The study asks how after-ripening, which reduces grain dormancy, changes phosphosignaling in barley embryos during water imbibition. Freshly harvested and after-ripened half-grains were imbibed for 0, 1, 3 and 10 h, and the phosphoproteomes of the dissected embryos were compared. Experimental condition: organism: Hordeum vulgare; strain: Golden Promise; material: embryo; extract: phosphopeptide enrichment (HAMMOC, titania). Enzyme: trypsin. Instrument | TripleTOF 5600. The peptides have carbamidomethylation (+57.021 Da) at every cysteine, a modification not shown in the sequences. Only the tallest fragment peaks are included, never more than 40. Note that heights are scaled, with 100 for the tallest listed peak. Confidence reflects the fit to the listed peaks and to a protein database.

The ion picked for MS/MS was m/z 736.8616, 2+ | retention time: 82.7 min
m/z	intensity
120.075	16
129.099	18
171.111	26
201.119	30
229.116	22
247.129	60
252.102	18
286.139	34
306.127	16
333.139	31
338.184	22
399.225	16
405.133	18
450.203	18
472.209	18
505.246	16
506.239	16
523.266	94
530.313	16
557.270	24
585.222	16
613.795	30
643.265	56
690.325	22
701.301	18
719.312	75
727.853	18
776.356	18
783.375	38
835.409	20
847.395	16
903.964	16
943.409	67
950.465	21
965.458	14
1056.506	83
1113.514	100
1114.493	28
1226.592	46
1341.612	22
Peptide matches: {"TVHNAPYCLGLDI": 0.99}
PTMs: only the fixed ones | Calculated mass: 1471.7129 Da | Precursor mass error: -2.9 ppm | Explained intensity: 65% | Cleavages seen: 8 of 12 | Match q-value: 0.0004 | Peptide ends: one end was not made by the enzyme
Assignments:
1113.514,b(10)
523.266,b(5)
1056.506,b(9)
943.409,b(8)
247.129,y(2)
1226.592,b(11)
783.375,b(7)
286.139,internal GLD
613.795,b(11)++
171.111,internal LG
557.270,b(10)++
1341.612,b(12)
229.116,y(2)-H2O
338.184,b(3)
950.465,y(8)
835.409,y(7)-H2O
472.209,b(8)++
727.853,precursor-H2O++
399.225,y(4)-H2O
505.246,b(5)-H2O
506.239,b(5)-NH3
530.313,y(5)